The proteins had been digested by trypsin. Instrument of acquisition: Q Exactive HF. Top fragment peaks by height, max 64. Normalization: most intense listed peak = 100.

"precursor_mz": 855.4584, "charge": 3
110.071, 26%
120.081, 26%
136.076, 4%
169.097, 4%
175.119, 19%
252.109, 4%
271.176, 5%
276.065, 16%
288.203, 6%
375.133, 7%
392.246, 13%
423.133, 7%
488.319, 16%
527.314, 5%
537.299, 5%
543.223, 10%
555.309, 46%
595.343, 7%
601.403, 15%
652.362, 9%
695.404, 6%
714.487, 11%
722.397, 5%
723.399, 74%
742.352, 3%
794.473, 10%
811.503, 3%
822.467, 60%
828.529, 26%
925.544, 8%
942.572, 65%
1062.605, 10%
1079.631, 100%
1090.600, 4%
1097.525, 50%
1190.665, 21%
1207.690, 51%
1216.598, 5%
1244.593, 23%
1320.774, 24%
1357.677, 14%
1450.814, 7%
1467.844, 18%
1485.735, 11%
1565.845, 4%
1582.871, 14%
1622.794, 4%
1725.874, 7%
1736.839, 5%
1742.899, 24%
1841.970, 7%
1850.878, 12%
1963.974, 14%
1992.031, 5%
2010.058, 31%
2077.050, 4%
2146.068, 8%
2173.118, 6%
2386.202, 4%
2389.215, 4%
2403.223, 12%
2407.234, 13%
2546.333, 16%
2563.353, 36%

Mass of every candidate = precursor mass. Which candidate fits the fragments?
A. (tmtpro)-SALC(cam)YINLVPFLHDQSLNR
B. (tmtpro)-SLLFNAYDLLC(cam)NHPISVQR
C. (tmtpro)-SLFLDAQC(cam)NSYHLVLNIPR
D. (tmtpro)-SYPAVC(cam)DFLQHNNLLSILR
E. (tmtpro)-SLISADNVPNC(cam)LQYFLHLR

D: (tmtpro)-SYPAVC(cam)DFLQHNNLLSILR. The b and y ion matches total 4 for A, 3 for B, 4 for C, 30 for D and 4 for E.

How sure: confident
Assigned peaks: Imm-H 110.071, Imm-F 120.081, Imm-Y 136.076, PA internal 169.097, y1 175.119, HN internal 252.109, y2-NH3 271.176, C(cam)D internal 276.065, y2 288.203, VC(cam)D internal 375.133, b1 392.246, C(cam)DF internal 423.133, y4 488.319, a2 527.314, b2-H2O 537.299, PAVC(cam)D internal 543.223, b2 555.309, y10-H2O^2+ 595.343, y5 601.403, b3 652.362, a4 695.404, y6 714.487, b4 723.399, a5 794.473, y7-NH3 811.503, b5 822.467, y7 828.529, y8-NH3 925.544, y8 942.572, y9-NH3 1062.605, y9 1079.631, b7 1097.525, y10-NH3 1190.665, y10 1207.690, a8 1216.598, b8 1244.593, y11 1320.774, b9 1357.677, y12-NH3 1450.814, y12 1467.844, b10 1485.735, y13-NH3 1565.845, y13 1582.871, b11 1622.794, y14-NH3 1725.874, b12 1736.839, y14 1742.899, y15 1841.970, b13 1850.878, b14 1963.974, y17-H2O 1992.031, y17 2010.058, b15 2077.050, b16-H2O 2146.068, y18 2173.118